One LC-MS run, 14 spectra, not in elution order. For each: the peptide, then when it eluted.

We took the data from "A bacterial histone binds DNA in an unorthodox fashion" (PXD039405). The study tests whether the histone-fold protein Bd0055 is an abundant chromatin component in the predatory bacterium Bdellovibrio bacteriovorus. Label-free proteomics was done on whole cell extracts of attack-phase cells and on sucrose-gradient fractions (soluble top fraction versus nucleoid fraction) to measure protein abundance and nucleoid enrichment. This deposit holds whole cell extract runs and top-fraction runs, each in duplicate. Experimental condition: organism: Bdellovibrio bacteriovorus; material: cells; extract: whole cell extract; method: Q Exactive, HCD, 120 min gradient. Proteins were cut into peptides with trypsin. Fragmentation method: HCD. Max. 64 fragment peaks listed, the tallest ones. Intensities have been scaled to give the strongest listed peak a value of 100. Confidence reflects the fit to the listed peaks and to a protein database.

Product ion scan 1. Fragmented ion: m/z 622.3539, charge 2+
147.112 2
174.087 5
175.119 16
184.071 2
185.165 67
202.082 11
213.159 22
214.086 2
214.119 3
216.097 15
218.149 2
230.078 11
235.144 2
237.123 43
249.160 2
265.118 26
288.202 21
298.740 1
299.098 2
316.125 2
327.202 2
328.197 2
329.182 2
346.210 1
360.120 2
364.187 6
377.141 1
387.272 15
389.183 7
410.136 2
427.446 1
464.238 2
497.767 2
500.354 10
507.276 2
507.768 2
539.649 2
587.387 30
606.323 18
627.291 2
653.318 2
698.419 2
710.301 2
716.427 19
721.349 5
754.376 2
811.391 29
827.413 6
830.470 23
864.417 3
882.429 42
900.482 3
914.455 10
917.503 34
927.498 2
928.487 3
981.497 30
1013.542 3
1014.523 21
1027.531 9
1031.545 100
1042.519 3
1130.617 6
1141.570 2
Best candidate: LVNSNESIVLR - near certain, 99%
Annotated peaks:
ion	m/z
int. NS-CO	174.087
y1	175.119
int. NS-H2O	184.071
a2	185.165
int. NS	202.082
b2	213.159
int. VN	214.119
y2	288.202
int. NSN	316.125
b3	327.202
y3	387.272
y4	500.354
y9-H2O 2+	507.276
y9-NH3 2+	507.768
y5	587.387
y6-H2O	698.419
y6	716.427
y7	830.470
y8-NH3	900.482
y8	917.503
y9-H2O	1013.542
y9-NH3	1014.523
y9	1031.545
y10	1130.617
Likely interfering peptide: TNLSSLYTSEK, charge 2, m/z 621.81; its peaks: y1 147.112, b2 216.097, b3 329.182, y7 827.413, y9 1027.531, y10 1141.570
RT (min): 76.1

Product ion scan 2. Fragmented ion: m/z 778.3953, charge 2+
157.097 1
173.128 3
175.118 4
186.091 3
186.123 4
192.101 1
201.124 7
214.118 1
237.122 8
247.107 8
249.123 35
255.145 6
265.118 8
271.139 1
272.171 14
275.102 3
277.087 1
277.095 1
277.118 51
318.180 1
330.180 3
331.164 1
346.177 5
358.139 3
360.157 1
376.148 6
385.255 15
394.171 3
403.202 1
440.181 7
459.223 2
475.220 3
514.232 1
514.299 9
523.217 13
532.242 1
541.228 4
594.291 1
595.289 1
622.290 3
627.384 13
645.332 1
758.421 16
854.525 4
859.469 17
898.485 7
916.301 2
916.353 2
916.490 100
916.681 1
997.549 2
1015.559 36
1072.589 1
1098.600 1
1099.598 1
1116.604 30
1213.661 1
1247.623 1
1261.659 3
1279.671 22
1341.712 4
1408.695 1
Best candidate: FEYTVGTMIELPR - near certain, 99%
Annotated peaks:
ion	m/z
int. VG	157.097
int. TV-CO	173.128
y1	175.118
int. TV	201.124
int. YT-CO	237.122
int. YT-H2O	247.107
a2	249.123
y2-NH3	255.145
int. YT	265.118
y2	272.171
b2	277.118
int. TMI	346.177
y3	385.255
int. GTMI	403.202
b3	440.181
int. TMIE	475.220
y4	514.299
b4-H2O	523.217
b4	541.228
b5-H2O	622.290
y5	627.384
y6	758.421
y7	859.469
y8-H2O	898.485
y8	916.490
y9-H2O	997.549
y9	1015.559
y10-H2O	1098.600
y10-H2O 13C	1099.598
y10	1116.604
y11-H2O	1261.659
y11	1279.671
RT (min): 125.1

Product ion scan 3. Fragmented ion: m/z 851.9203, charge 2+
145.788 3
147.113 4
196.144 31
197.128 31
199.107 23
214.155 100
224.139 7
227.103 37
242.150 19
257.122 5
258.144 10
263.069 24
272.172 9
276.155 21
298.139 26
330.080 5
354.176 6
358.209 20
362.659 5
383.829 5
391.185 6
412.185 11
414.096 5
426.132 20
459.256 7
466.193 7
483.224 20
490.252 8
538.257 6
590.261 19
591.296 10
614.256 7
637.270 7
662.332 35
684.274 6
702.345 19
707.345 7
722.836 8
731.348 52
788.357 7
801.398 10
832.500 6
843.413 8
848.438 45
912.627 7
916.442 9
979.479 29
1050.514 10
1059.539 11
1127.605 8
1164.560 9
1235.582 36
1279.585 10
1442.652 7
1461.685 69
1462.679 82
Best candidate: QIPEANAMSVATVDEK - near certain, 99%
Annotated peaks:
ion	m/z
y1	147.113
int. PE-CO	199.107
a2	214.155
b2-H2O	224.139
int. PE	227.103
b2	242.150
int. ANA	257.122
y2-H2O	258.144
y2	276.155
int. PEA	298.139
y3	391.185
int. PEAN	412.185
y4	490.252
y5	591.296
int. PEANAM	614.256
y6	662.332
b7-NH3	707.345
y14-NH3 2+	722.836
y14 2+	731.348
parent-NH3 2+	843.413
y8	848.438
y9	979.479
y10	1050.514
y11	1164.560
y12	1235.582
y14	1461.685
y14 13C	1462.679
Likely interfering peptide: M[Oxidation]DYSEFDVGGETPNK, charge 2, m/z 852.86; its peaks: b2 263.069, y3 358.209, b3 426.132, y4 459.256, y7 702.345, y9 916.442, y12 1279.585, y13 1442.652
RT (min): 89.2

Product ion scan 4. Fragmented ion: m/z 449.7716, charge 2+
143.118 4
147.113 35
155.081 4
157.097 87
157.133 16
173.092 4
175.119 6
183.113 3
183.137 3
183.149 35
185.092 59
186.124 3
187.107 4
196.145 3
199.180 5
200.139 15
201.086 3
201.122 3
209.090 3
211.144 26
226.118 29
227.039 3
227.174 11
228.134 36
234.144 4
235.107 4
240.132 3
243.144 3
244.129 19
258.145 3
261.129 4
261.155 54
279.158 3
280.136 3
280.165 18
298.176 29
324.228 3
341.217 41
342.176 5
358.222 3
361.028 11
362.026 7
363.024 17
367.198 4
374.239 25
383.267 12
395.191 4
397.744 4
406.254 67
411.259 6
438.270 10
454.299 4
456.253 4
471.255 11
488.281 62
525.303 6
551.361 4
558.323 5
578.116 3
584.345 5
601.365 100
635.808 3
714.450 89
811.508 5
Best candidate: SPLLNINK - near certain, 99%
Annotated peaks:
ion	m/z
y1	147.113
a2	157.097
int. PL-CO	183.149
b2	185.092
int. LL-CO	199.180
int. LN-CO	200.139
int. PL	211.144
int. LL	227.174
int. LN	228.134
y2-H2O	243.144
y2-NH3	244.129
y2	261.155
b3-H2O	280.165
b3	298.176
int. PLL	324.228
int. LLN	341.217
int. NIN	342.176
y3	374.239
a4	383.267
y7-NH3 2+	397.744
y7 2+	406.254
b4	411.259
int. PLLN	438.270
int. LLNI	454.299
y4-NH3	471.255
y4	488.281
b5	525.303
y5-NH3	584.345
y5	601.365
y6	714.450
y7	811.508
RT (min): 69.9

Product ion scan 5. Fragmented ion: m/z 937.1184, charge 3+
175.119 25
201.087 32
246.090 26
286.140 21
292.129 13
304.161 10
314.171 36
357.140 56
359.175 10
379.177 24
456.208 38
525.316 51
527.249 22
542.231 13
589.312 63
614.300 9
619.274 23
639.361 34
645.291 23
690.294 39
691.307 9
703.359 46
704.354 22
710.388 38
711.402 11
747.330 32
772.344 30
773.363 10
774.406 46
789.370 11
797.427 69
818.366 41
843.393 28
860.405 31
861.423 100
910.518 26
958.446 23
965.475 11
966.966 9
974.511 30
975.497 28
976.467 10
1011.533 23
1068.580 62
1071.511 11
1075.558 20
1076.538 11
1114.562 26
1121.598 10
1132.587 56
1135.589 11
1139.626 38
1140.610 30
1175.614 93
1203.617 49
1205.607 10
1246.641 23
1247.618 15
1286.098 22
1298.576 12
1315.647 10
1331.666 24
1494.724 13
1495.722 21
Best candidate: AELMNMVAPSGDVYQAGTLSANPIGM[Oxidation]R - near certain, 99%
Annotated peaks:
ion	m/z
y1	175.119
b2	201.087
int. MN	246.090
int. YQ	292.129
b3	314.171
int. PSGD	357.140
int. LMN	359.175
y3	379.177
int. PSGDV	456.208
y5-CH4SO	525.316
b5-NH3	542.231
y5	589.312
int. PSGDVY	619.274
y6-CH4SO	639.361
b6	690.294
y6	703.359
b7-NH3	772.344
y7	774.406
b7	789.370
y8-CH4SO	797.427
b8	860.405
y8	861.423
y9-CH4SO	910.518
y19-NH3 2+	966.966
y9	974.511
y11-CH4SO	1068.580
y10	1075.558
y11-H2O	1114.562
y11	1132.587
y12-CH4SO	1139.626
y12	1203.617
b13-NH3	1298.576
y13	1331.666
y14	1494.724
y14 13C	1495.722
RT (min): 125.2

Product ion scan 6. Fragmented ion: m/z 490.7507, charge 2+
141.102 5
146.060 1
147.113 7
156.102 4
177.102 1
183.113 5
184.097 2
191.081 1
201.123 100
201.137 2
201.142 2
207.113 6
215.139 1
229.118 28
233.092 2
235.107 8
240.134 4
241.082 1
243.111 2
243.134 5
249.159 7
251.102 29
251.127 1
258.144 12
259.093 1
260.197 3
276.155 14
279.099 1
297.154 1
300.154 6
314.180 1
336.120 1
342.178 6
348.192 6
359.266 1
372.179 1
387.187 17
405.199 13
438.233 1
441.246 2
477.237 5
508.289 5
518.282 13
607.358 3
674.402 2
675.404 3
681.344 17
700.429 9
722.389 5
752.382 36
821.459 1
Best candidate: DLAYIEEK - near certain, 99%
Annotated peaks:
ion	m/z
y1	147.113
a2	201.123
int. AY-CO	207.113
int. IE-CO	215.139
b2	229.118
int. AY	235.107
int. EE-H2O	241.082
int. IE	243.134
y2-H2O	258.144
int. EE	259.093
y2	276.155
b3	300.154
int. LAY	348.192
int. IEE	372.179
y3-H2O	387.187
y3	405.199
int. AYIE	477.237
y4	518.282
y5	681.344
y6	752.382
RT (min): 79.8

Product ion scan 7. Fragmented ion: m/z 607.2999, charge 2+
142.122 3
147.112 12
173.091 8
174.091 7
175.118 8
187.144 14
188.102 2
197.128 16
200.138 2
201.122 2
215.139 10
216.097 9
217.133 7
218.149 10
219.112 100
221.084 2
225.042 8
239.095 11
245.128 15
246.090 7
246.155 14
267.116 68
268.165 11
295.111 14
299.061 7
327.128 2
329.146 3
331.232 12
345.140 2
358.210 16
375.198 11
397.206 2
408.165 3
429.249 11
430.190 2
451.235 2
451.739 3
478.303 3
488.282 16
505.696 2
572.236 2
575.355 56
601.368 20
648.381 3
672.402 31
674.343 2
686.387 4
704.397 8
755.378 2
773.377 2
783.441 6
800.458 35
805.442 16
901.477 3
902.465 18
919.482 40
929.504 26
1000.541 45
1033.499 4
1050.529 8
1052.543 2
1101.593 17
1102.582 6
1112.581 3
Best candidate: YMNTEPFLAK - near certain, 99%
Annotated peaks:
ion	m/z
y1	147.112
y2-H2O	200.138
y2-NH3	201.122
y2	218.149
a2	267.116
b2	295.111
int. NTE-H2O	327.128
y3	331.232
int. NTE	345.140
int. PFL	358.210
int. PFLA	429.249
y8-NH3 2+	451.739
y4	478.303
y5	575.355
y6-H2O	686.387
y6	704.397
y7	805.442
y8-H2O	901.477
y8-NH3	902.465
y8	919.482
y9-NH3	1033.499
y9	1050.529
RT (min): 88.3

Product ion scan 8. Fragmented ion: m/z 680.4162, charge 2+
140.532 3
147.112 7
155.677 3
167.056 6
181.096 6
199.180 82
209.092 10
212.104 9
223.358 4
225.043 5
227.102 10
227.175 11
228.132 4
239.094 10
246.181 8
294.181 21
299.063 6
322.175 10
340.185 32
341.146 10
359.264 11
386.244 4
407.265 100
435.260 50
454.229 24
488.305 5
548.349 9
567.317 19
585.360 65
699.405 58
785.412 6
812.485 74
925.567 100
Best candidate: [Gln->pyro-Glu]-QPLILINPEIVK - near certain, 99%
Annotated peaks:
ion	m/z
y1	147.112
a2	181.096
int. LI-CO	199.180
b2	209.092
int. NP	212.104
int. PE	227.102
int. LI	227.175
int. IN	228.132
y2	246.181
a3	294.181
b3	322.175
int. PEI	340.185
int. NPE	341.146
y3	359.264
a4	407.265
b4	435.260
int. INPE	454.229
y4	488.305
b5	548.349
y5	585.360
y6	699.405
y7	812.485
y8	925.567
RT (min): 141.4

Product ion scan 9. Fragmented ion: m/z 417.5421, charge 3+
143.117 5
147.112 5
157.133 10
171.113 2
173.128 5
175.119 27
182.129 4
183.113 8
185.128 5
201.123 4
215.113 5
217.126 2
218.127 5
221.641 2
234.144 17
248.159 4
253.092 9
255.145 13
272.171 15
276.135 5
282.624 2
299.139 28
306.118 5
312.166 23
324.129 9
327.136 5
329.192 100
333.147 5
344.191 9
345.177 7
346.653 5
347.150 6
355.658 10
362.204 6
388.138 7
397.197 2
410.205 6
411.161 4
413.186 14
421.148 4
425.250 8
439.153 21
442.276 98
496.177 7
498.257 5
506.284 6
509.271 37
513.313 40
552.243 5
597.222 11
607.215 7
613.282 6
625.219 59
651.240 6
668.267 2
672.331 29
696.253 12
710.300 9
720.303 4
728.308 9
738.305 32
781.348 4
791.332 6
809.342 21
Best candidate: GEHDGELAIGPR - near certain, 99%
Annotated peaks:
ion	m/z
int. IG-CO	143.117
int. LA-CO	157.133
int. IG	171.113
y1	175.119
int. LA	185.128
y4 2+	221.641
int. HD	253.092
y2-NH3	255.145
y2	272.171
b3-H2O	306.118
y3-NH3	312.166
b3	324.129
y3	329.192
a4	411.161
b4-H2O	421.148
y4-NH3	425.250
b4	439.153
y4	442.276
b5	496.177
y5	513.313
a6	597.222
b6	625.219
b7	738.305
a8	781.348
b8-H2O	791.332
b8	809.342
RT (min): 55.8

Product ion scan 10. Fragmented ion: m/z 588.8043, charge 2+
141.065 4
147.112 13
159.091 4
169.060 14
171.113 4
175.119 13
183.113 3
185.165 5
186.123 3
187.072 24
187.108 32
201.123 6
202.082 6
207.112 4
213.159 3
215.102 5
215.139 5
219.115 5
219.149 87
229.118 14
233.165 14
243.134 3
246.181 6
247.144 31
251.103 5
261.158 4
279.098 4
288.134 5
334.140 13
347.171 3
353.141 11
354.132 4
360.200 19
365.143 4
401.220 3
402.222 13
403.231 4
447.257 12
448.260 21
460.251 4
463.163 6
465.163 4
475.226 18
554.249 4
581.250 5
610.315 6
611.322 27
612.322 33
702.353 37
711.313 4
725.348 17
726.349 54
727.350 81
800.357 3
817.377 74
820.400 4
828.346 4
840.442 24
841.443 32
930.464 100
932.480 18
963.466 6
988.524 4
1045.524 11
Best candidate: FVIDNIDNAR - near certain, 99%
Annotated peaks:
ion	m/z
y1	175.119
a2	219.149
b2	247.144
y3	360.200
y4	475.226
y6	702.353
y7-NH3	800.357
y7	817.377
y8	930.464
RT (min): 89.8

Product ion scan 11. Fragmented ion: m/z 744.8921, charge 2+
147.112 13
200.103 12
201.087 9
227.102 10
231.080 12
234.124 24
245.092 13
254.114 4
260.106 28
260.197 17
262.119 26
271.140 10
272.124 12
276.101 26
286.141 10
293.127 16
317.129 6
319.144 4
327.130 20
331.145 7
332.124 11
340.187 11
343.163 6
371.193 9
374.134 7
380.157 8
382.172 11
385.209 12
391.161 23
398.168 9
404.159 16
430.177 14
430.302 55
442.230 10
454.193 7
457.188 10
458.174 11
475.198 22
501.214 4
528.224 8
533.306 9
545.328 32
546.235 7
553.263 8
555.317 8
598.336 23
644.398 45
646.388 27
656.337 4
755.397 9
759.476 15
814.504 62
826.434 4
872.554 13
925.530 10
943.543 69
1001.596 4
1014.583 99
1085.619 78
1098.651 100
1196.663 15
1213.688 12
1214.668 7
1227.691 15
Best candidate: SGMQAAEAVVDGLIK - near certain, 99%
Annotated peaks:
ion	m/z
y1	147.112
int. QA	200.103
int. AE	201.087
int. AAE-H2O	254.114
int. MQ	260.106
y2	260.197
int. QAA	271.140
int. AAE	272.124
b3	276.101
int. DGL	286.141
int. GMQ	317.129
int. MQA	331.145
int. AAEA	343.163
int. AEAV	371.193
int. AVVD	385.209
b4	404.159
y4	430.302
b5-H2O	457.188
b5-NH3	458.174
b5	475.198
b6-H2O	528.224
y5	545.328
b6	546.235
y12-H2O 2+	598.336
y6	644.398
y8	814.504
y9-H2O	925.530
y9	943.543
y10	1014.583
y11	1085.619
y12	1213.688
RT (min): 126.1

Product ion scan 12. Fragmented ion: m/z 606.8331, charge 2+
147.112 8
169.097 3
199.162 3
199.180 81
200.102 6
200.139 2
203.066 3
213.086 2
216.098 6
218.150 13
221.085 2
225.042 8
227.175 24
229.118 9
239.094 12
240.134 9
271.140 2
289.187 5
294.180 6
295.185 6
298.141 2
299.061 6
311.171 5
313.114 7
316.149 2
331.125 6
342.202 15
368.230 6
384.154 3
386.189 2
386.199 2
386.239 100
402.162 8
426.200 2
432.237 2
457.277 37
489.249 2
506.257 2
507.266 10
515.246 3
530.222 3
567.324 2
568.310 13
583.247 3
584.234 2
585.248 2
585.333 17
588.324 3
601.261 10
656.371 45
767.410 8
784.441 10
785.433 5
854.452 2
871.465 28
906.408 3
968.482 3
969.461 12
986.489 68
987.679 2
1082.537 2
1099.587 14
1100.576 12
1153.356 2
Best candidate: ILDSQAQAPAAK - near certain, 99%
Annotated peaks:
ion	m/z
y1	147.112
int. AP	169.097
a2	199.180
int. QA	200.102
y2-H2O	200.139
int. DS	203.066
int. SQ	216.098
y2	218.150
b2	227.175
int. LD	229.118
int. APA	240.134
int. AQA	271.140
y3	289.187
int. LDS-H2O	298.141
int. APAA	311.171
int. DSQ-H2O	313.114
int. LDS	316.149
int. DSQ	331.125
b3	342.202
y4-H2O	368.230
y4	386.239
int. DSQA	402.162
y5	457.277
y6-NH3	568.310
y6	585.333
y7	656.371
y8-NH3	767.410
y9	871.465
y10-H2O	968.482
y10-NH3	969.461
y10	986.489
y11-NH3	1082.537
RT (min): 50.5

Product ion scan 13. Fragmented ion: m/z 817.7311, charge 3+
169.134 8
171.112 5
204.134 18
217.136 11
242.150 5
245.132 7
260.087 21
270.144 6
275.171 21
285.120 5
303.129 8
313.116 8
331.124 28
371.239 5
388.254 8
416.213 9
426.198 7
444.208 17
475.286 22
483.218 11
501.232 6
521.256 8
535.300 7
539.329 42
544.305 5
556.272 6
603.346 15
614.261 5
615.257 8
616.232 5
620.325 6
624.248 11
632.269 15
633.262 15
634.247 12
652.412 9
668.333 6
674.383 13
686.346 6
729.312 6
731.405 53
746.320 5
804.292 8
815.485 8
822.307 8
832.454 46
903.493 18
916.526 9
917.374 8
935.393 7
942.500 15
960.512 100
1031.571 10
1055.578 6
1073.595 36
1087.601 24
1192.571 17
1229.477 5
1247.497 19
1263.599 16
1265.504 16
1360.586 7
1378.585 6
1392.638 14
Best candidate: SDGALGMGGSSGSNSLLGATGAQSLAGK - near certain, 99%
Annotated peaks:
ion	m/z
int. LG	171.112
y2	204.134
int. GAL	242.150
b3	260.087
y3	275.171
a4	303.129
b4-H2O	313.116
b4	331.124
y4	388.254
a5	416.213
b5-H2O	426.198
b5	444.208
y5	475.286
b6-H2O	483.218
b6	501.232
y6	603.346
b7-H2O	614.261
b7	632.269
y7	674.383
y8	731.405
b9	746.320
y9	832.454
y10	903.493
y11-H2O	942.500
y11	960.512
y12-H2O	1055.578
y12	1073.595
b15-H2O	1247.497
b15	1265.504
b16-H2O	1360.586
b16	1378.585
RT (min): 112.7

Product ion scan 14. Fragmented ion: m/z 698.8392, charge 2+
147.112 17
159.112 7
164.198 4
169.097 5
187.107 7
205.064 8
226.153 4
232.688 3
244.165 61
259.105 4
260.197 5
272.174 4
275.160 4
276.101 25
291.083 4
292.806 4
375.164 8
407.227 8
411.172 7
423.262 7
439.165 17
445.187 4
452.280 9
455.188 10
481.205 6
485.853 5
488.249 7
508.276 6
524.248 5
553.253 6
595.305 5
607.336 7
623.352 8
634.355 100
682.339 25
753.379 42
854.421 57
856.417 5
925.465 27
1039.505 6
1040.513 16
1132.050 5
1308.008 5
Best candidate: VSGNNATASSTYPK - near certain, 99%
Annotated peaks:
ion	m/z
y1	147.112
a2	159.112
b2-H2O	169.097
b2	187.107
y2-H2O	226.153
y2	244.165
int. SGN	259.105
y3	407.227
b5-NH3	455.188
y4	508.276
y5	595.305
y6	682.339
y7	753.379
y8	854.421
y9	925.465
y10	1039.505
RT (min): 41.4